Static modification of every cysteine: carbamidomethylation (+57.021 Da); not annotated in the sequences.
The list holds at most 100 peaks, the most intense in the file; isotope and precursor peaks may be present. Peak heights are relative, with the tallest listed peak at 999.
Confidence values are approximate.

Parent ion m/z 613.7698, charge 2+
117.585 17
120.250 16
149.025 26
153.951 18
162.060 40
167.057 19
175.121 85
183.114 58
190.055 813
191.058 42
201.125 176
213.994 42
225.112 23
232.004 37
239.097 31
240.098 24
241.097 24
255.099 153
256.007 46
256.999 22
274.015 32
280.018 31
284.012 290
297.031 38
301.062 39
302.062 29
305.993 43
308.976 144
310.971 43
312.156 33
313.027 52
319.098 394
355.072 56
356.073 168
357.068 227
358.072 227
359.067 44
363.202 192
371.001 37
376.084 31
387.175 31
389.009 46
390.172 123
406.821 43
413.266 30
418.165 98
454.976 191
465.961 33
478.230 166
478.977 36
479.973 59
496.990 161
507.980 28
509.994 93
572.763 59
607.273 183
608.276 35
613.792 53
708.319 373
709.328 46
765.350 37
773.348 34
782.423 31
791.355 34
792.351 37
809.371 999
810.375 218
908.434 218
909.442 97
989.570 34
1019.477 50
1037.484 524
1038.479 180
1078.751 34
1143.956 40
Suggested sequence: (ac)-M(ox)EVTTEDTSR (confident, 99%)
Elemental formula: C47H79N13O23S | Share of listed intensity explained: 64% | Bonds covered: 8 of 9 | Protein: Uncharacterized protein C11orf24 (C11orf24, Q96F05) | Residues: 77-86 | Order taken from the database: T8-S9
Labelled peaks: a1 (162.060); y1 (175.121); internal-VT-H2O (183.114); b1 (190.055); b1 isotope (191.058); internal-VT (201.125); b2-CH4SO (255.099); b2 (319.098); y3 (363.202); a3 (390.172); b3 (418.165); y4 (478.230); y5 (607.273); y5 isotope (608.276); y6 (708.319); y6 isotope (709.328); y7-H2O (791.355); y7-NH3 (792.351); y7 (809.371); y7 isotope (810.375); y8 (908.434); y8 isotope (909.442); y9-H2O (1019.477); y9 (1037.484); y9 isotope (1038.479)

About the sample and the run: Sample source (organism): Homo sapiens. The technique used to fragment the peptides was HCD.